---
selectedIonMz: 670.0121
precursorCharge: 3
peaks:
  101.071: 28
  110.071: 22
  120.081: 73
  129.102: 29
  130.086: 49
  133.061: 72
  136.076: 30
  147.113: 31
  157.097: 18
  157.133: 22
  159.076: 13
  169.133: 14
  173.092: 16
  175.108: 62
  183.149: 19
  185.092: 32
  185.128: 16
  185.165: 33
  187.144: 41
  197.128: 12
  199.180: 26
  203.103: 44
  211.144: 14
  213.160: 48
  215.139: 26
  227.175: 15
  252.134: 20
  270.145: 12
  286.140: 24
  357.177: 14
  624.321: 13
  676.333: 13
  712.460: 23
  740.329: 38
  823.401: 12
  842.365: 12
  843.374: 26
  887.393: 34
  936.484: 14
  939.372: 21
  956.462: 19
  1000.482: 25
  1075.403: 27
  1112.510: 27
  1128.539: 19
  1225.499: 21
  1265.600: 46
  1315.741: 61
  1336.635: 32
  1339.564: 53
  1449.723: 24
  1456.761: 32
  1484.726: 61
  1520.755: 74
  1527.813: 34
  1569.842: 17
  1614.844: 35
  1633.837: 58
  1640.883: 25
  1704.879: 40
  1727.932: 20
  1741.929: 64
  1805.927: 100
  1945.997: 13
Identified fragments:
147.113,y1 +K
740.329,y6
887.393,y7 +F
1000.482,y8 +L
1128.539,y9 +Q
1265.600,y10 +H
1336.635,y11 +A
1449.723,y12 +I
1520.755,y13 +A
1633.837,y14 +L
1704.879,y15 +A
1805.927,y16 +T
203.103,b2 +TT
129.102,y1-H2O
130.086,y1-NH3
676.333,y6-CH4SO
823.401,y7-CH4SO
936.484,y8-CH4SO
1456.761,y13-CH4SO
1569.842,y14-CH4SO
1640.883,y15-CH4SO
1741.929,y16-CH4SO
185.092,b2-H2O
286.140,b3-H2O
357.177,b4-H2O
175.108,a2
157.133,int AL-CO
173.092,int TA
185.128,int AL
101.071,imm Q
110.071,imm H
120.081,imm F
136.076,imm Y
Suggested sequence: TTTALAIAHQLFGPEM(ox)YK [99%]
Modified residues: oxidation on M16
Molecular formula: C91H142N22O27S
Monoisotopic mass: 2007.0135 Da
Precursor mass error: +0.5 ppm
Explained intensity: 58%
Bonds covered: 12 of 17
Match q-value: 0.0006

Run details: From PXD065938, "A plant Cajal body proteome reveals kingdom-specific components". Species sampled: Nicotiana benthamiana. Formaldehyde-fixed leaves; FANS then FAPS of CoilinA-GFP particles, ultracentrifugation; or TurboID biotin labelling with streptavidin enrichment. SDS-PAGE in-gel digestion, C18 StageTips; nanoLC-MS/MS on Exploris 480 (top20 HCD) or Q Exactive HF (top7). The sample: material: leaf nuclear fractions and isolated Cajal bodies; extract: fluorescence-activated sorted nuclei and particles, crosslink reversed; method: label-free, Orbitrap Exploris 480, top20 HCD; pooled peak list. Protease used: trypsin. Fragment peaks have been charge-reduced to 1+ wherever their charge could be determined.